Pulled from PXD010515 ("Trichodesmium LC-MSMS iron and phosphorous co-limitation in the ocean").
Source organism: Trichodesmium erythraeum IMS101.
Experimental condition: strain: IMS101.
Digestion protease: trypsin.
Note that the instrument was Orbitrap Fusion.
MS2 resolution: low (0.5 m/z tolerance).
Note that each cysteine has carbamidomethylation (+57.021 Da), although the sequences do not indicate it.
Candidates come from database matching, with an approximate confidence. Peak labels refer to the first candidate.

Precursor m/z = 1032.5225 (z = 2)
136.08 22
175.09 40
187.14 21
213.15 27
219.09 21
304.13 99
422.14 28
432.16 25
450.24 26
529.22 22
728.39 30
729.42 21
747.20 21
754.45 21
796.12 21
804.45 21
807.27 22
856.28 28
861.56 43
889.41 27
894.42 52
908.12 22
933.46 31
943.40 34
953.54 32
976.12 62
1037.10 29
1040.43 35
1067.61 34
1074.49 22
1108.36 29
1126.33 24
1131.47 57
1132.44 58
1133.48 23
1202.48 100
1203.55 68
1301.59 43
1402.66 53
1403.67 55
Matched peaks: 175.09 is y1; 304.13 is y2; 728.39 is y6; 856.28 is y8; 943.40 is y9; 1074.49 is y10; 1131.47 is y11; 1202.48 is y12; 1301.59 is y13; 1402.66 is y14; 187.14 is b2; 933.46 is b9; 450.24 is a4; 136.08 is immonium Y; 1203.55 is y12 isotope; 1403.67 is y14 isotope
Call: VSYQALTVAGMSGAPVIDER (99%)
Mass error: -2.6 ppm
Intensity explained: 50%
Backbone bonds with an ion: 11 of 19
From protein: GUN4-like (Tery_0174, Q11A08)
Location: 162-181
Species: Trichodesmium erythraeum
Precursor neutral mass: 2063.030 Da
Residues whose order the peaks leave open: V1-S2, Y3-L6, G13-A14, P15-D18